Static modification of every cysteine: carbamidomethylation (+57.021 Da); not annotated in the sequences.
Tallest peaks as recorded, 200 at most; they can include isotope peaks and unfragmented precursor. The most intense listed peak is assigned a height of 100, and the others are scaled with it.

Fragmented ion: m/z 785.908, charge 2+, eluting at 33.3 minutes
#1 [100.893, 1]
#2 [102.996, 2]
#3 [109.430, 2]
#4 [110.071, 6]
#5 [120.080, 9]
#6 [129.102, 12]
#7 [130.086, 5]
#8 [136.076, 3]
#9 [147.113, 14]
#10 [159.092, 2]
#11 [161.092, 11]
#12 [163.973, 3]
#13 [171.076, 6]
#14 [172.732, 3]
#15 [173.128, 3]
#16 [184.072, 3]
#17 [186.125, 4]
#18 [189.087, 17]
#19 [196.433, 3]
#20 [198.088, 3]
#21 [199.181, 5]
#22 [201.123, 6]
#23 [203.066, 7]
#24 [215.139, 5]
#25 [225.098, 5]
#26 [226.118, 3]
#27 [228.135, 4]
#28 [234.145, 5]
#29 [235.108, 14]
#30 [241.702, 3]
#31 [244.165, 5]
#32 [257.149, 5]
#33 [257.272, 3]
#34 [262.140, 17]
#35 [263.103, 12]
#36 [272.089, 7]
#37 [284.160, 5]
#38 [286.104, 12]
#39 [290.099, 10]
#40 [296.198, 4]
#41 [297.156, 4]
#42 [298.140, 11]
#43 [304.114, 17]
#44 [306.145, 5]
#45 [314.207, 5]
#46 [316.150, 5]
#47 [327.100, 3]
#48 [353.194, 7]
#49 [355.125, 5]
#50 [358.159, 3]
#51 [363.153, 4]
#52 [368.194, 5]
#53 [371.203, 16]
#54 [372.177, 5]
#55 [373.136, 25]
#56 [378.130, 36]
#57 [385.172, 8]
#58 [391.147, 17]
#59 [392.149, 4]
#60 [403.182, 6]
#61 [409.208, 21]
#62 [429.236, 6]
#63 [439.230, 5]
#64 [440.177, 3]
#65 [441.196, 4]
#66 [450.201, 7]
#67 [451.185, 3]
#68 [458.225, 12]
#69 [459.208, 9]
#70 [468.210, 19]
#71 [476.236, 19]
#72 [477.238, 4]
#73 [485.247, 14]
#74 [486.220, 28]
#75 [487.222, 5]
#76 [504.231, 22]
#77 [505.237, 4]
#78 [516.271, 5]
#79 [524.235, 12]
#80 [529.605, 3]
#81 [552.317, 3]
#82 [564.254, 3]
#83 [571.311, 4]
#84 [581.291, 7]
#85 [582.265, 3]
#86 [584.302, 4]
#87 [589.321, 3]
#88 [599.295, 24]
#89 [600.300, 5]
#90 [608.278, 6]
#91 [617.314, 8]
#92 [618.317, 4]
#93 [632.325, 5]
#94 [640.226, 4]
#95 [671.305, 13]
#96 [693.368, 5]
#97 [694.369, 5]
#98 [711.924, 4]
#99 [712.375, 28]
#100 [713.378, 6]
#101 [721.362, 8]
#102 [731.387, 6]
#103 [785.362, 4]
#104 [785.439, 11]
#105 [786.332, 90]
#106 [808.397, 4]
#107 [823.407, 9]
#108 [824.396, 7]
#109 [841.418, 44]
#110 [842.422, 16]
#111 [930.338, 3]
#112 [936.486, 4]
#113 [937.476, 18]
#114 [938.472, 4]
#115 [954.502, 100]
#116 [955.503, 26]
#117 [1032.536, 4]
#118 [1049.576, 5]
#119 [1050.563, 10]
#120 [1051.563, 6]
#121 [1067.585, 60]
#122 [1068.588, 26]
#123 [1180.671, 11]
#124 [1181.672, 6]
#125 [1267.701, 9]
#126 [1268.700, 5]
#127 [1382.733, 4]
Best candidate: TSDSLIIELNNHSK 99%
Elemental formula: C66H111N19O25; Bonds covered: 12 of 13; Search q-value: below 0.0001; Neutral mass: 1569.801 Da
Labelled peaks: 110.071: H immonium; 129.102: y1-H2O; 130.086: y1-NH3; 147.113: y1; 161.092: a2; 171.076: b2-H2O; 173.128: int(SL-CO); 189.087: b2; 201.123: int(SL); 203.066: int(SD); 225.098: int(HS); 228.135: int(LN); 234.145: y2; 272.089: int(SDS-H2O); 286.104: b3-H2O; 290.099: int(SDS); 296.198: int(SLI-H2O); 298.140: int(DSL-H2O); 304.114: b3; 314.207: int(SLI); 316.150: int(DSL); 353.194: y3-H2O; 363.153: a4; 371.203: y3; 373.136: b4-H2O; 391.147: b4; 392.149: b4 iso1; 403.182: int(SDSL); 429.236: int(DSLI); 476.236: a5; 477.238: a5 iso1; 485.247: y4; 486.220: b5-H2O; 487.222: b5-H2O iso1; 504.231: b5; 505.237: b5 iso1; 582.265: y5-NH3; 589.321: a6; 599.295: y5; 600.300: y5 iso1; 617.314: b6; 618.317: b6 iso1; 712.375: y6; 713.378: y6 iso1; 823.407: y7-H2O; 824.396: y7-NH3; 841.418: y7; 842.422: y7 iso1; 936.486: y8-H2O; 937.476: y8-NH3; 938.472: y8-NH3 iso1; 954.502: y8; 955.503: y8 iso1; 1049.576: y9-H2O; 1050.563: y9-NH3; 1051.563: y9-NH3 iso1; 1067.585: y9; 1068.588: y9 iso1; 1180.671: y10; 1181.672: y10 iso1; 1267.701: y11; 1268.700: y11 iso1; 1382.733: y12

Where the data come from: Sample species: Prevotella intermedia ATCC 25611 = DSM 20706. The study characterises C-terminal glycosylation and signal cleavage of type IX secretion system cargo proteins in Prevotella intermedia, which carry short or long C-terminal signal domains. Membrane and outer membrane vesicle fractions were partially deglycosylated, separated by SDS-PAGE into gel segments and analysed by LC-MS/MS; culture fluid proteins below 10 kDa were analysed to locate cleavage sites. enzyme=trypsin. Note that the instrument was Orbitrap Fusion Lumos.